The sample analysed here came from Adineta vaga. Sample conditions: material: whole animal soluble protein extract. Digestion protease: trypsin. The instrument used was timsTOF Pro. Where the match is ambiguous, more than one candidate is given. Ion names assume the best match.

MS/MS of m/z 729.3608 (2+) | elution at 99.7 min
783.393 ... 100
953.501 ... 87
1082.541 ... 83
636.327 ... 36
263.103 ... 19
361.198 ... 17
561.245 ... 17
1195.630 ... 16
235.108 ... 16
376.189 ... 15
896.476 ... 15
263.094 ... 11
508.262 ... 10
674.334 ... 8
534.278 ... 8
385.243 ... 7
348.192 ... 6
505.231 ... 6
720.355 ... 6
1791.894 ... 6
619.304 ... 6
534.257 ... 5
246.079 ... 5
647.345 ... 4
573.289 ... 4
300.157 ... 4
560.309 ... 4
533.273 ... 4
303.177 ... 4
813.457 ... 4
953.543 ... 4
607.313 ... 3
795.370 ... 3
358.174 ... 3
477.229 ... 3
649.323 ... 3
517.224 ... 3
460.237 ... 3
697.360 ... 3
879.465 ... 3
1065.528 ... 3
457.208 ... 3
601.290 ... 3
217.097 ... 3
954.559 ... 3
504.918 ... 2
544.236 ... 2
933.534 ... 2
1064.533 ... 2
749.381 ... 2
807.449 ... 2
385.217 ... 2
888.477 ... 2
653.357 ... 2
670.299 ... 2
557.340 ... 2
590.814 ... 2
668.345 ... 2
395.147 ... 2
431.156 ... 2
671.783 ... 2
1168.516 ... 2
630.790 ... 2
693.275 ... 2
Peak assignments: a2 235.11; b2 263.10; int. LEG 300.16; a3 348.19; b3-H2O 358.17; y2 361.20; b3 376.19; b4 505.23; y3 508.26; b5-H2O 544.24; y4-NH3 619.30; y4 636.33; precursor-H2O++ 720.36; y5 783.39; y6 896.48; y7 953.50; y8-H2O 1064.53; y8-H2O M+1 1065.53; y8 1082.54; y9 1195.63
Peptide call: DFLEGIFQFWR
Match probability: 99%
Lower-ranked matches: none
Mods: none
Chemical formula: C72H96N16O17
Mass error: -4.7 ppm
Intensity explained: 73%
Bonds covered: 8 of 10
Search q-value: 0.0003
Neutral mass: 1456.707 Da
Order not shown by the fragments: D1-F2, W10-R11